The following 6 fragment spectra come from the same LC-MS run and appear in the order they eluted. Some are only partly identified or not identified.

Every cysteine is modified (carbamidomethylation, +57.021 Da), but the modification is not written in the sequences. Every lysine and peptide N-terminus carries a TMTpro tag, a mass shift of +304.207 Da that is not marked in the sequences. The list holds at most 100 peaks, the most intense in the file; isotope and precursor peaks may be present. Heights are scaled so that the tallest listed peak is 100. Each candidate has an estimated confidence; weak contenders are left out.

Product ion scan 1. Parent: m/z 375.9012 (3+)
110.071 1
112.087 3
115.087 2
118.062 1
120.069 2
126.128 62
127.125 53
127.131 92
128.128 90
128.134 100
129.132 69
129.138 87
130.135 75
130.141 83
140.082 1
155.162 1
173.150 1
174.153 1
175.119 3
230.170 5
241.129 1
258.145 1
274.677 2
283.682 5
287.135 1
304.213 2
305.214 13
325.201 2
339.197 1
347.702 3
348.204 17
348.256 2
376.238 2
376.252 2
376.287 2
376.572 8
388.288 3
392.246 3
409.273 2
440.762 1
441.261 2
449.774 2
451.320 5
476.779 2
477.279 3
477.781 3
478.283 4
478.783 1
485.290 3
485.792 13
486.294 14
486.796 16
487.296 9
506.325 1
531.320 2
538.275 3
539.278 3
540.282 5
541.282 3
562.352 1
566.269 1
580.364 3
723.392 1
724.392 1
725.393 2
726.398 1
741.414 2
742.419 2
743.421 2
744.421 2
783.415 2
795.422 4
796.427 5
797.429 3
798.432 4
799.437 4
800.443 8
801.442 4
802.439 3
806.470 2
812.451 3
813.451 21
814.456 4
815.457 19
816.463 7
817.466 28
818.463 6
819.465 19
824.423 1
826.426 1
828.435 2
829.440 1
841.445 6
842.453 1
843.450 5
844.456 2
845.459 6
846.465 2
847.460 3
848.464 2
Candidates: none found

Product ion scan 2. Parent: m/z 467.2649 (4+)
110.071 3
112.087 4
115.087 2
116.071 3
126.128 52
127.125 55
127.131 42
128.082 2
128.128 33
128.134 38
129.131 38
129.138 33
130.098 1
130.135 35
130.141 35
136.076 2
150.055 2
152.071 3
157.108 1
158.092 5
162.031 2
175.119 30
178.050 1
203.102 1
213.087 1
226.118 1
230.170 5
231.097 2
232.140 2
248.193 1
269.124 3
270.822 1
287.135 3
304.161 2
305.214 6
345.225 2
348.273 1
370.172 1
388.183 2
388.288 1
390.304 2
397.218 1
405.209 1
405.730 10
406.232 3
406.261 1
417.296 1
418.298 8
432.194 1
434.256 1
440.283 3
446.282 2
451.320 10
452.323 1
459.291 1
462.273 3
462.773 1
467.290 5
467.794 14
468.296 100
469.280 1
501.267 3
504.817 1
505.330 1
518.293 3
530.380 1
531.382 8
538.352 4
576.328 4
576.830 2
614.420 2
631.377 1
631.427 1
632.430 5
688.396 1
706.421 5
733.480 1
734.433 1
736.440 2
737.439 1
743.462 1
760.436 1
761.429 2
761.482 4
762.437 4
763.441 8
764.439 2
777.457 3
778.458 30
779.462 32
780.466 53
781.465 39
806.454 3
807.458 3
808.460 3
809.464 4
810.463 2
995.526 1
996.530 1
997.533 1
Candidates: no confident match

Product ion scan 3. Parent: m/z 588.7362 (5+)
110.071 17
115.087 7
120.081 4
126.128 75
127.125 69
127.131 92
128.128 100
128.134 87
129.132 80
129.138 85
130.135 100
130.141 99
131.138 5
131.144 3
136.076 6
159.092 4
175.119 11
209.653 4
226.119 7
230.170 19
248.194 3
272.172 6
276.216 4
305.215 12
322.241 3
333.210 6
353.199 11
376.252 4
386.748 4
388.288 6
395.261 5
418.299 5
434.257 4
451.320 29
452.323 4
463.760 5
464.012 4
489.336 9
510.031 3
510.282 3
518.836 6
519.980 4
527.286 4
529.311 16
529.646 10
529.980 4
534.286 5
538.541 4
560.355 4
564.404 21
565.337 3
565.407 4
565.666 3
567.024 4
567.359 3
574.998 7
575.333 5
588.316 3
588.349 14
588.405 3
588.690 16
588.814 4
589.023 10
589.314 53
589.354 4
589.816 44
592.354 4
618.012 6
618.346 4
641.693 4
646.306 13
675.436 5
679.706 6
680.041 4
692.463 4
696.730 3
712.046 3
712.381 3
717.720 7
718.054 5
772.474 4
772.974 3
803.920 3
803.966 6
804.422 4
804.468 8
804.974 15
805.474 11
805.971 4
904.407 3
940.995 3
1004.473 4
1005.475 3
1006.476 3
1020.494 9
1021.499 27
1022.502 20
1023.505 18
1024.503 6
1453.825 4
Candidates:
1) RTYEEGLKHEANNPQLK [strong]
From protein: Stress-induced-phosphoprotein 1 (STIP1, P31948)
Protein's organism: Homo sapiens
Order not fixed by the main ion series: R1-K8
Interpreted peaks:
| m/z | ion |
|---|---|
| 128.128 | tag reporter |
| 130.135 | tag reporter |
| 130.141 | tag reporter |
| 127.131 | tag reporter |
| 128.134 | tag reporter |
| 129.138 | tag reporter |
| 129.132 | tag reporter |
| 126.128 | tag reporter |
| 127.125 | tag reporter |
| 451.320 | y1 |
| 564.404 | y2 |
| 110.071 | H immonium |
| 529.311 | b8^3 |
| 305.215 | intact tag |
| 529.646 | b8^3 13C |
| 574.998 | b9^3 |
| 717.720 | b13^3 |
| 679.706 | b12^3 |
| 618.012 | b10^3 |
| 136.076 | Y immonium |
| 718.054 | b13^3 13C |
| 575.333 | b9^3 13C |
| 395.261 | y4^2 |
| 675.436 | y3-NH3 |
| 131.138 | tag reporter |
| 565.407 | y2 13C |
| 618.346 | b10^3 13C |
| 386.748 | y4-NH3^2 |
| 452.323 | y1 13C |
| 680.041 | b12^3 13C |
| 529.980 | b8^3 13C2 |
| 641.693 | b11^3 |
| 692.463 | y3 |
| 131.144 | tag reporter |

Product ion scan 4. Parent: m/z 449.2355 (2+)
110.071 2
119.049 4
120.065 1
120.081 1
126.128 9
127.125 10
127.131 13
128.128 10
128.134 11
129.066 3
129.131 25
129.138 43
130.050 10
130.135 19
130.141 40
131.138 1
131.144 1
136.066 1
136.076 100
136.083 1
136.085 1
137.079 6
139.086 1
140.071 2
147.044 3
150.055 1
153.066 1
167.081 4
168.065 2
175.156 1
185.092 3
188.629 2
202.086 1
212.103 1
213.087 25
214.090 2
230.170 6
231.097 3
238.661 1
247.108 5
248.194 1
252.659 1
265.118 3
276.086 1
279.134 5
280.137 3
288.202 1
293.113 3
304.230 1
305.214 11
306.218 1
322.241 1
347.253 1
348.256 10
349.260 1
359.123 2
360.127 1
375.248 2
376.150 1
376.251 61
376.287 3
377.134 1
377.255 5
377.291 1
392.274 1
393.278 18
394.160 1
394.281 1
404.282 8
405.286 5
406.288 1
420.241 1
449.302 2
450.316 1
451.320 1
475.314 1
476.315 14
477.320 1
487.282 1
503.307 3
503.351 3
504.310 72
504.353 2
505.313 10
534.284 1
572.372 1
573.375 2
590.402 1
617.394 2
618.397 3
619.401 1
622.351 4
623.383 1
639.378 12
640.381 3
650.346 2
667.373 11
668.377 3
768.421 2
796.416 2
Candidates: no confident match

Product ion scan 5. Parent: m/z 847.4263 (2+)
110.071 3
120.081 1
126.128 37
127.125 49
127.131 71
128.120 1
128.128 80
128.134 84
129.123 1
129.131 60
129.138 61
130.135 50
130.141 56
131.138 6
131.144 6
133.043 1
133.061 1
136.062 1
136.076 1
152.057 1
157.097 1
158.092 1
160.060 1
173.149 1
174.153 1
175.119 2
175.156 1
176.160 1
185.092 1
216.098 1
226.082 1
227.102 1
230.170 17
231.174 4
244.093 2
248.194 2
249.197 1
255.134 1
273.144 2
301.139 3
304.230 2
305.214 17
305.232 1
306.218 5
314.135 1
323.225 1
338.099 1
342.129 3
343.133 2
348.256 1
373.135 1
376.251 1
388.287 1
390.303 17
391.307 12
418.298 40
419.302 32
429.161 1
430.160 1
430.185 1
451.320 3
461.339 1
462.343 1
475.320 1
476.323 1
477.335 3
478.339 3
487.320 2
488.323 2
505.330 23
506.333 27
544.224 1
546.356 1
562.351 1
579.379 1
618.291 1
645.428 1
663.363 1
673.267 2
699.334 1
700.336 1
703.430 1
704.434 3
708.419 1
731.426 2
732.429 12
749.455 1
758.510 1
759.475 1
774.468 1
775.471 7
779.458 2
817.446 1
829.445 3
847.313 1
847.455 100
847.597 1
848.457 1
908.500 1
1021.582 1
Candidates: no reliable match

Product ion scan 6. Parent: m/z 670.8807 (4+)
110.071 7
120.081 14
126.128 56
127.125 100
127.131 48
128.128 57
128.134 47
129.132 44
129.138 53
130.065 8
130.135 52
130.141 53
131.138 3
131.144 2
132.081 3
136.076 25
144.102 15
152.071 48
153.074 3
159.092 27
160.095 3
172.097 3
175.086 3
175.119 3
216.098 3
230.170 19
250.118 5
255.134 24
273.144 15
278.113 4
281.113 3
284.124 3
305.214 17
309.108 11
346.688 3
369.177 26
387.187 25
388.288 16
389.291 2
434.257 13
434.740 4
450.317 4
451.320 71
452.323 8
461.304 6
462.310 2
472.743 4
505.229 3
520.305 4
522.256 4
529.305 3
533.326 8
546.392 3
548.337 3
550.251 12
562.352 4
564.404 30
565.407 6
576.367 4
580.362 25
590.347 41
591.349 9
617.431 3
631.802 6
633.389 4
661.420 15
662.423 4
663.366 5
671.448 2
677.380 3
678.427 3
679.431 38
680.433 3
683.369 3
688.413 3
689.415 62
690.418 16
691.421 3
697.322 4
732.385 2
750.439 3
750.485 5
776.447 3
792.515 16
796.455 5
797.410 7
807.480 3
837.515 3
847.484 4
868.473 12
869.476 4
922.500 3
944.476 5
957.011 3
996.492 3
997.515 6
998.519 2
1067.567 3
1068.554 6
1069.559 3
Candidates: no reliable match

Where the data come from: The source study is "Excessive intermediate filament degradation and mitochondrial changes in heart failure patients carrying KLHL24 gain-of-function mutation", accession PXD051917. The sample was taken from Homo sapiens. The digest was prepared with trypsin. The instrument in this experiment was Orbitrap Exploris 480; ions were fragmented by HCD.